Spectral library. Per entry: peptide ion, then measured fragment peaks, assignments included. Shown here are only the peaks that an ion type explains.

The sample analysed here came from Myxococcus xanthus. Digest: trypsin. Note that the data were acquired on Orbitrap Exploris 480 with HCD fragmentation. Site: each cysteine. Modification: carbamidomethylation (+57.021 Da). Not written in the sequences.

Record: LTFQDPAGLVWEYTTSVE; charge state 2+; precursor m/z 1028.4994
  (334.1612 155) = y3
  (344.1978 193) = b3-H2O
  (391.1616 332) = int(FQD)
  (415.1939 121) = int(VWE)
  (435.2067 190) = y4
  (490.2621 202) = b4
  (492.2083 128) = int(TFQD)
  (605.2938 465) = b5
  (624.3530 166) = int(PAGLVW)
  (773.3873 149) = b7
  (830.4045 324) = b8
  (943.4839 679) = b9
  (1024.5327 195) = b10-H2O
  (1042.5553 999) = b10
  (1228.6393 444) = b11
  (1357.6688 390) = b12
Posterior probability: 0.99